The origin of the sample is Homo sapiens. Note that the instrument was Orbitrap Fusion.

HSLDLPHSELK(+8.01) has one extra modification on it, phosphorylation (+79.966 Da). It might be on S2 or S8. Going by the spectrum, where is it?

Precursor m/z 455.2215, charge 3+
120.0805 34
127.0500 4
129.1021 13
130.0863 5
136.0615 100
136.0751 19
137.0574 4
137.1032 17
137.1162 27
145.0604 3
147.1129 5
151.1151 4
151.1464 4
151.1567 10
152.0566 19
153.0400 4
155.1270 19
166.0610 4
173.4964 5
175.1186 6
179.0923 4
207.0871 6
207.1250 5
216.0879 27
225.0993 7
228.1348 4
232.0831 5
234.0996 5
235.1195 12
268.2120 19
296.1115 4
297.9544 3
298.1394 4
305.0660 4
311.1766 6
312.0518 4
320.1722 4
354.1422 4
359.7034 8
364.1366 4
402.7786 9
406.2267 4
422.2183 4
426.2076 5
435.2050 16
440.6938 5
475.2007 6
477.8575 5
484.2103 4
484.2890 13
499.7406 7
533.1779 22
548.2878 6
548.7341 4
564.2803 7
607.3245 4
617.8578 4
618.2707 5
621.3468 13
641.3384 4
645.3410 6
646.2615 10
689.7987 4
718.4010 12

S2 bears the modification, and the peptide is HS(+79.97)LDLPHSELK(+8.01). The site that agrees with y4+ at 484.2890, b4+ at 533.1779 and y5+ at 621.3468 is S2 and not S8.

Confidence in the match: very high
Peak assignments: 137.12 y1-H2O+ | 155.13 y1+ | 207.09 b2-H3PO4+ | 268.21 y2+ | 305.07 b2+ | 311.18 y5++ | 320.17 b3-H3PO4+ | 354.14 internal HSE | 359.70 y6++ | 435.21 b4-H3PO4+ | 440.69 b7++ | 475.20 b8-H2O++ | 484.21 b8++ | 484.29 y4+ | 499.74 b9-H3PO4++ | 533.18 b4+ | 548.29 b5-H3PO4+ | 548.73 b9++ | 564.28 internal PHSEL | 618.27 a5+ | 621.35 y5+ | 645.34 b6-H3PO4+ | 646.26 b5+ | 718.40 y6+